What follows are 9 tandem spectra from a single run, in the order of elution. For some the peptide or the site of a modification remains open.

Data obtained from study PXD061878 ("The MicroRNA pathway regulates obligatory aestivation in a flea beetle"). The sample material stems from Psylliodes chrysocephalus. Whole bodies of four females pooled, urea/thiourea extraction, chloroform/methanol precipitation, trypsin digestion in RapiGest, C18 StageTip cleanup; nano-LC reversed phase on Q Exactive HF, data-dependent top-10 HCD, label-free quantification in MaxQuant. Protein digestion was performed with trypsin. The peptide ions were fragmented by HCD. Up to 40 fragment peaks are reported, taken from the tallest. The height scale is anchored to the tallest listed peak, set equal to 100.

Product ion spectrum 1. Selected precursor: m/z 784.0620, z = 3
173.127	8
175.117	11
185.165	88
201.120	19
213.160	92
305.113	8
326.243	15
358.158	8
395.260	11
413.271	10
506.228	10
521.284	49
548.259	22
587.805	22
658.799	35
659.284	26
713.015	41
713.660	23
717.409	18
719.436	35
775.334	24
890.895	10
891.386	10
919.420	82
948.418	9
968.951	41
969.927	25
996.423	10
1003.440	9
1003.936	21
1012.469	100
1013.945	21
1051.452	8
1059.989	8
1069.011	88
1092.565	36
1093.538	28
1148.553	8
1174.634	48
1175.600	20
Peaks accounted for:
y18++ 919.420
y19++ 968.951
y20++ 1012.469
y21++ 1069.011
b2 213.160
b3 326.243
b4 413.271
a2 185.165
Top candidate: VLLSVGGDRDNAGPDSDKAATYK at M+1 (prob. 90%)
Monoisotopic mass: 2348.1608 Da; Explained intensity: 45%; Cleavages seen: 4 of 22

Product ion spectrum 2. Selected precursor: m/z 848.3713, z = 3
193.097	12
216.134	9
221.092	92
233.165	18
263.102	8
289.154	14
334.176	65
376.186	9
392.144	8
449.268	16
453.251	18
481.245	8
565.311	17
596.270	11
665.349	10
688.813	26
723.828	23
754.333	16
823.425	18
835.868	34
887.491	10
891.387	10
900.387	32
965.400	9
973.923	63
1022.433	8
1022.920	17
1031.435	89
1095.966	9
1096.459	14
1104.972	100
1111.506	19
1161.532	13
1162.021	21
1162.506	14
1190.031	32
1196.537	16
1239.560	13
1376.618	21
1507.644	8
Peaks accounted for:
y4 449.268
y6 665.349
y8 823.425
y10 1111.506
y11 1239.560
y12 1376.618
y12++ 688.813
y13 1507.644
y13++ 754.333
y14++ 835.868
y15++ 900.387
y16++ 973.923
y17++ 1031.435
y18++ 1104.972
y20++ 1190.031
b2 221.092
b3 334.176
b4 481.245
b5 596.270
y4-H2O++ 216.134
y15-H2O++ 891.387
y16-NH3++ 965.400
y17-H2O++ 1022.433
y17-NH3++ 1022.920
y18-H2O++ 1095.966
y18-NH3++ 1096.459
a2 193.097
a4 453.251
int FD 263.102
int LFD 376.186
int DFE 392.144
Top candidate: YGLFDFEYMHQC(cam)QGTSESSKK at M+1 (prob. 99%)
Monoisotopic mass: 2541.0941 Da; Explained intensity: 85%; Cleavages seen: 14 of 20

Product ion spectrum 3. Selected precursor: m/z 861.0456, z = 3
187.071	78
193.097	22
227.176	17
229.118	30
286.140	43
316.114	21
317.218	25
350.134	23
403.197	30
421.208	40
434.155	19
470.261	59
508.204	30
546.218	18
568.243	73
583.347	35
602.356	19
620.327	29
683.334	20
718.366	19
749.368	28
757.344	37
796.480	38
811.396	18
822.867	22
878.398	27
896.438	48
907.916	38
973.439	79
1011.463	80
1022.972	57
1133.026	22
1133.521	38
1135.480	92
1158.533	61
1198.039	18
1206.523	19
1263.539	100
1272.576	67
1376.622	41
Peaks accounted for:
y7 718.366
y8 878.398
y10 1135.480
y10++ 568.243
y11 1206.523
y12 1263.539
y13 1376.622
y14++ 757.344
y15++ 822.867
y17++ 907.916
y18++ 973.439
y19++ 1022.972
b2 187.071
b3 316.114
int EGY 350.134
Top candidate: GEEGYVMAVMHIGAPC(cam)C(cam)GMNAAVR at M+1 (prob. 99%)
Monoisotopic mass: 2579.1212 Da; Explained intensity: 46%; Cleavages seen: 13 of 23

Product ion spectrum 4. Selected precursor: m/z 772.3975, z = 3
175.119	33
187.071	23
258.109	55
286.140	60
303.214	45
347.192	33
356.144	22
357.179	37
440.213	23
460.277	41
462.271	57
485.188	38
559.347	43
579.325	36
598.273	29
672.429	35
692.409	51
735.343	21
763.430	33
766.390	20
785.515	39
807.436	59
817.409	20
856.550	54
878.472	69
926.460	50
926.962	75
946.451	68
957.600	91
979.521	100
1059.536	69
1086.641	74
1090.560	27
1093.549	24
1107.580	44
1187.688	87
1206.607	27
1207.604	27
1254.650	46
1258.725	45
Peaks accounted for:
y1 175.119
y2 303.214
y4 579.325
y5 692.409
y6 807.436
y7 878.472
y8 979.521
y9 1107.580
y10 1254.650
y15++ 926.460
b4 462.271
b7 817.409
b8 946.451
b9 1059.536
b10 1206.607
y9-NH3 1090.560
int AD 187.071
int PEE 356.144
int PEEE 485.188
int PEEEI 598.273
y15++ isotope 926.962
b10 isotope 1207.604
Top candidate: KYGLPEEEIFQTADLFEKR at M+2 (prob. 99%)
Monoisotopic mass: 2312.1689 Da; Explained intensity: 56%; Cleavages seen: 12 of 18

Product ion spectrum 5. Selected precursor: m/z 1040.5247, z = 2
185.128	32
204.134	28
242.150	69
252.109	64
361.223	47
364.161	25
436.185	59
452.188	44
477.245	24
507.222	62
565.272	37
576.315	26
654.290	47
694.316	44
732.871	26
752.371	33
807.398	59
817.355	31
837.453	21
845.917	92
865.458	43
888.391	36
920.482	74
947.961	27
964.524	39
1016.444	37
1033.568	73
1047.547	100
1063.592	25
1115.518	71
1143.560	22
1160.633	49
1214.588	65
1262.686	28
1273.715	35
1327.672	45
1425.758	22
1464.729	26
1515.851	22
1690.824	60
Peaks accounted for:
y3 436.185
y4 507.222
y5 654.290
y6 817.355
y7 888.391
y8 1016.444
y9 1115.518
y10 1214.588
y11 1327.672
y12 1464.729
y12++ 732.871
y14 1690.824
y14++ 845.917
y16++ 947.961
b2 185.128
b3 242.150
b7 752.371
b8 865.458
b9 964.524
b10 1063.592
b12 1262.686
b13 1425.758
int PEH 364.161
int PEHL 477.245
int PEHLV 576.315
Top candidate: ALGFPEHLVVQAYFAC(cam)EK at M+1 (prob. 99%)
Monoisotopic mass: 2078.0295 Da; Explained intensity: 59%; Cleavages seen: 13 of 17

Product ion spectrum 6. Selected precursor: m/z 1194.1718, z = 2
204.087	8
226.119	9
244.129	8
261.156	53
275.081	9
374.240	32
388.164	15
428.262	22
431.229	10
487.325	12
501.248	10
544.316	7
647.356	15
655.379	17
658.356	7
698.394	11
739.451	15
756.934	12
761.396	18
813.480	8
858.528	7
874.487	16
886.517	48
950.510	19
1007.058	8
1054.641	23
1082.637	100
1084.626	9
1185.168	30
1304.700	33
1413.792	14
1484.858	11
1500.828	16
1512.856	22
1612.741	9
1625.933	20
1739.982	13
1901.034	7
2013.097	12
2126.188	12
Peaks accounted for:
y2 261.156
y3 374.240
y4 487.325
y5 647.356
y6 761.396
y7 874.487
y11 1304.700
y13 1500.828
b4 428.262
b7 739.451
b8 886.517
b10 1082.637
b13 1413.792
b14 1512.856
b14++ 756.934
b15 1625.933
b15++ 813.480
b16 1739.982
b17++ 950.510
b18 2013.097
b18++ 1007.058
b19 2126.188
y2-NH3 244.129
b13-H2O++ 698.394
a10 1054.641
a14 1484.858
parent-NH3++ 1185.168
int NC(cam) 275.081
int LNC(cam) 388.164
int VPSF 431.229
int LNC(cam)L 501.248
int PSFVL 544.316
int PTLFPV 655.379
int PSFVLN 658.356
Top candidate: ALSRPTLFPVPSFVLNC(cam)LLNK at M+1 (prob. 99%)
Monoisotopic mass: 2385.3243 Da; Explained intensity: 93%; Cleavages seen: 11 of 20

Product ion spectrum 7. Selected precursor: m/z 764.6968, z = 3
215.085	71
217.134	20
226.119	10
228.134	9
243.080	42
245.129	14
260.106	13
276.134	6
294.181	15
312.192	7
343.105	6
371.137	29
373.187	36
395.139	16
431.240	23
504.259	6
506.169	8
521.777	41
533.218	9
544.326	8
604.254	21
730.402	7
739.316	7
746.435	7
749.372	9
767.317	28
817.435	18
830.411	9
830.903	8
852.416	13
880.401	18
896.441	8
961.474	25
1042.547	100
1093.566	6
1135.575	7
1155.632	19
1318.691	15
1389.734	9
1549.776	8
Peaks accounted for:
y2 294.181
y3 431.240
y4 544.326
y5 730.402
y6 817.435
y8 1042.547
y8++ 521.777
y9 1155.632
y10 1318.691
y11 1389.734
y15++ 961.474
b2 243.080
b3 371.137
y13-H2O++ 830.411
y13-NH3++ 830.903
a2 215.085
int PF-CO 217.134
int QP 226.119
int VQ 228.134
int PF 245.129
int FQ 276.134
int QPF 373.187
int C(cam)AY 395.139
int PFQC(cam) 533.218
int PFQC(cam)A 604.254
int PQSWIH 749.372
int PFQC(cam)AY 767.317
Top candidate: C(pyrocam)VQPFQC(cam)AYLPQSWIHFK (prob. 75%)

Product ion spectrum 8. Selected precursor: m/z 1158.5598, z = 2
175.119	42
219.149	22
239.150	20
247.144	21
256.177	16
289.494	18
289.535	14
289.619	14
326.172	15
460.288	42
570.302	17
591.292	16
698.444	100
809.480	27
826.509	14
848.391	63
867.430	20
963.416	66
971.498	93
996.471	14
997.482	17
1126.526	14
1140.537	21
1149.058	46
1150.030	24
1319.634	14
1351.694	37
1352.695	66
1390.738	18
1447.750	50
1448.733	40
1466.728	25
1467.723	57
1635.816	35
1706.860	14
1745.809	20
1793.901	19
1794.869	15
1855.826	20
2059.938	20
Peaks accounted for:
y1 175.119
y4 460.288
y11 1351.694
y12 1466.728
b2 256.177
b5 570.302
b7 848.391
b8 963.416
b2-NH3 239.150
y11 isotope 1352.695
y12 isotope 1467.723
Top candidate: VRGQEYDDLIEEFMESVVR at M+2 (prob. 90%)
Monoisotopic mass: 2313.0947 Da; Explained intensity: 37%; Cleavages seen: 6 of 18

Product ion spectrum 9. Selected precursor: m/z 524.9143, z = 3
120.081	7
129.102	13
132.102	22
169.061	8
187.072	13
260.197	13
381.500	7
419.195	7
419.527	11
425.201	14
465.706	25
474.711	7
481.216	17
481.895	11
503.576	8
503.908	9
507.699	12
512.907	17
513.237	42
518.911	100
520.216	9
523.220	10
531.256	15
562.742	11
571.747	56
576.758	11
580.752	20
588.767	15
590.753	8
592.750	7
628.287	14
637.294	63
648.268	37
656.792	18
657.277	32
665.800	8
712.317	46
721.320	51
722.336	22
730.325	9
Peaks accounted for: none
Top candidate: no reliable match